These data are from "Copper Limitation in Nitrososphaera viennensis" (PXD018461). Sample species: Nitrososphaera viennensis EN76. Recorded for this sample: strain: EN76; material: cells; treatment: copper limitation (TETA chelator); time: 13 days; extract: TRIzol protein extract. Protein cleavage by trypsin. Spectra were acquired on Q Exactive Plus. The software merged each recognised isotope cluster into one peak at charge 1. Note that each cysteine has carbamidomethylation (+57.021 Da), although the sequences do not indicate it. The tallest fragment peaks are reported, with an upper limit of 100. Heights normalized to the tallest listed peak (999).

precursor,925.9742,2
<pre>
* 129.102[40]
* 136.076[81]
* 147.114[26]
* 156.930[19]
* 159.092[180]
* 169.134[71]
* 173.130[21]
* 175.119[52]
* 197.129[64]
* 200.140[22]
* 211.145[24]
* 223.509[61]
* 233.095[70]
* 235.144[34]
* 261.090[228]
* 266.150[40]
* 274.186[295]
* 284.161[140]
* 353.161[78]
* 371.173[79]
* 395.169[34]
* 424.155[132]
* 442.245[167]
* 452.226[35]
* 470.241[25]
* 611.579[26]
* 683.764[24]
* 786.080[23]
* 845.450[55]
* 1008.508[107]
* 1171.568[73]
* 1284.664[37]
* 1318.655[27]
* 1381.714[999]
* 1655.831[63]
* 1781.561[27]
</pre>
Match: VPSWPLYYALNTGDVR (prob. 0.99)
Mods: none
Theoretical neutral mass: 1849.9363 Da
Mass error: -1.3 ppm
Explained intensity: 75%
Bonds covered: 9 of 15
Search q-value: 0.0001
From protein: Uncharacterized protein (NVIE_013660, A0A060HJZ5)
Precursor neutral mass: 1849.934 Da
Order not shown by the fragments: V1-P2, A9-D14
Interpreted peaks: 136.076 imm. Y; 159.092 imm. W; 169.134 a2+; 175.119 y1+; 197.129 b2+; 211.145 int PL; 266.150 b3-H2O+; 274.186 y2+; 284.161 b3+; 353.161 int PSW-H2O; 371.173 int PSW; 442.245 a4+; 452.226 b4-H2O+; 470.241 b4+; 845.450 y8+; 1008.508 y9+; 1171.568 y10+; 1284.664 y11+; 1381.714 y12+